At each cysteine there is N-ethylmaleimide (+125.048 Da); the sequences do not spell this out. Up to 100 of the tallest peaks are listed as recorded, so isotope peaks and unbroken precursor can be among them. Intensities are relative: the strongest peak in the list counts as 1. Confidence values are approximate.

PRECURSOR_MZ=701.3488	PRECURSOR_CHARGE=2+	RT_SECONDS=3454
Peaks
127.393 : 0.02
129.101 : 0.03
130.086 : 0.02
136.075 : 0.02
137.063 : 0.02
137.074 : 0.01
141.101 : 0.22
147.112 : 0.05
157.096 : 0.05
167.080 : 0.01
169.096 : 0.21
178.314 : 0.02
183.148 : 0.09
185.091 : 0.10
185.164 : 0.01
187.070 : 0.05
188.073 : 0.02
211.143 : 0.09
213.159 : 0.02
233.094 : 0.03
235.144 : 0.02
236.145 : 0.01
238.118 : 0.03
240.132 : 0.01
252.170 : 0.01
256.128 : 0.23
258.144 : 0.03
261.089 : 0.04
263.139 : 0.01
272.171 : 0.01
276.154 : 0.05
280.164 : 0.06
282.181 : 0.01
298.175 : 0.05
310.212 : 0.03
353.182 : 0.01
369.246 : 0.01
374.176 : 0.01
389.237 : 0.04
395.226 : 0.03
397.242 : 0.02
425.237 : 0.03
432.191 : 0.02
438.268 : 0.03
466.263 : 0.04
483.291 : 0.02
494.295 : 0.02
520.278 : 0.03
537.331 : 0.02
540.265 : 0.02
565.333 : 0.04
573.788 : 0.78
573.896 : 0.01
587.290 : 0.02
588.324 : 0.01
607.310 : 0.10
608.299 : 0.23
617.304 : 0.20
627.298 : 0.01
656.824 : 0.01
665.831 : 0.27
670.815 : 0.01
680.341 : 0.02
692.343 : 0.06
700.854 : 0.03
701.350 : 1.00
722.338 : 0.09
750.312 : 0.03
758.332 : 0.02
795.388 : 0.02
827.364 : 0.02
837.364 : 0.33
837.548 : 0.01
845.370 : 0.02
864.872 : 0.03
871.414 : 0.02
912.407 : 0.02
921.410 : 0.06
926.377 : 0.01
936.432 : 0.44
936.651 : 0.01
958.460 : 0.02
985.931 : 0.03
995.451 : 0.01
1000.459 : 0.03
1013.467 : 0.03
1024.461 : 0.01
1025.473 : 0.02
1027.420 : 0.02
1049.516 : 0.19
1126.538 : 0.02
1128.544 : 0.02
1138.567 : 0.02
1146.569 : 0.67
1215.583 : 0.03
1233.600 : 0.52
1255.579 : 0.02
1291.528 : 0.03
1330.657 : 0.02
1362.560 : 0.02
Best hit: APSPLVDDSMLEK (prob. 0.99)
PTMs: none
Molecular formula: C60H100N14O22S
Calculated monoisotopic mass: 1400.6857 Da
Precursor error: -1.9 ppm
Explained intensity: 88%
Precursor neutral mass: 1400.683 Da
Peaks accounted for: 129.101 (y1-H2O) | 130.086 (y1-NH3) | 141.101 (a2) | 147.112 (y1) | 157.096 (int(PS-CO)) | 167.080 (int(PS-H2O)) | 169.096 (b2) | 183.148 (int(PL-CO)) | 185.091 (int(PS)) | 185.164 (int(LV-CO)) | 211.143 (int(PL)) | 213.159 (int(LV)) | 238.118 (b3-H2O) | 256.128 (b3) | 258.144 (y2-H2O) | 276.154 (y2) | 280.164 (int(SPL-H2O)) | 298.175 (int(SPL)) | 310.212 (int(PLV)) | 353.182 (b4) | 374.176 (int(MLE)) | 389.237 (y3) | 395.226 (int(PSPL)) | 397.242 (int(SPLV)) | 425.237 (int(PLVD)) | 438.268 (a5) | 466.263 (b5) | 494.295 (int(PSPLV)) | 520.278 (y4) | 540.265 (int(PLVDD)) | 565.333 (b6) | 573.788 (y10++) | 607.310 (y5) | 608.299 (y11-H2O++) | 617.304 (y11++) | 627.298 (int(PLVDDS)) | 656.824 (y12-H2O++) | 665.831 (y12++) | 692.343 (prec-H2O++) | 701.350 (prec++) | 722.338 (y6) | 795.388 (b8) | 837.364 (y7) | 936.432 (y8) | 995.451 (b10-H2O) | 1013.467 (b10) | 1049.516 (y9) | 1126.538 (b11) | 1146.569 (y10) | 1215.583 (y11-H2O) | 1233.600 (y11) | 1255.579 (b12) | 1330.657 (y12)

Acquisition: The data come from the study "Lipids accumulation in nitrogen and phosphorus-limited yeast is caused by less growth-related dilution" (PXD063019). The study covers Yarrowia lipolytica and Rhodotorula toruloides. Recorded for this sample: strain: IFO0880; material: cells; method: label-free data-dependent acquisition, Orbitrap Fusion Lumos. For digestion, trypsin was used. The fragmentation method was HCD.